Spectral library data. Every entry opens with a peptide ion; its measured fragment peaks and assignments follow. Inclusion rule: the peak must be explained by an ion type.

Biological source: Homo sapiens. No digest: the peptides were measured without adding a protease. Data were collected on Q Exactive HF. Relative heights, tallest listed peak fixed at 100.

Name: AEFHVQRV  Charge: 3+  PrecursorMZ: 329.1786
102.055, 9 immonium E
110.072, 36 immonium H
120.081, 15 immonium F
173.093, 12 a2
201.088, 3 b2
209.140, 8 int. HV-CO
228.135, 3 int. VQ
237.135, 4 int. HV
257.140, 8 int. FH-CO
257.161, 3 y2-NH3
274.188, 5 y2
285.135, 19 int. FH
384.237, 3 y3-H2O
385.220, 5 y3-NH3
396.167, 13 int. EFH-H2O
402.247, 59 y3
414.178, 3 int. EFH
484.289, 2 y4-NH3
501.316, 84 y4
621.347, 2 y5-NH3
638.375, 100 y5
785.443, 9 y6
896.475, 10 y7-H2O
Confidence in the match: near certain, 99%

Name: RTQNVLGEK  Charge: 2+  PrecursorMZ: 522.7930
129.103, 4 y1-H2O
147.113, 2 y1
333.178, 2 y3
513.790, 1 precursor-H2O++
571.333, 1 a5
599.328, 3 b5
684.417, 1 a6
712.413, 4 b6
769.434, 4 b7
870.482, 1 a8
898.477, 7 b8
1044.582, 100 precursor
Confidence in the match: near certain, 99%

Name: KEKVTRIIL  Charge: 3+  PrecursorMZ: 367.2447
132.102, 43 y1
240.135, 17 b2-H2O
241.119, 9 b2-NH3
258.145, 5 b2
369.214, 5 b3-NH3
386.241, 4 b3
419.270, 6 b7-H2O++
476.304, 12 b8-NH3++
484.326, 4 int. TRII
514.372, 8 y4
615.421, 33 y5
714.490, 14 y6
725.434, 100 b6-NH3
742.458, 48 b6
827.548, 57 a7
837.531, 15 b7-H2O
838.517, 39 b7-NH3
855.541, 27 b7
940.632, 69 a8
968.629, 14 b8
Confidence in the match: near certain, 99%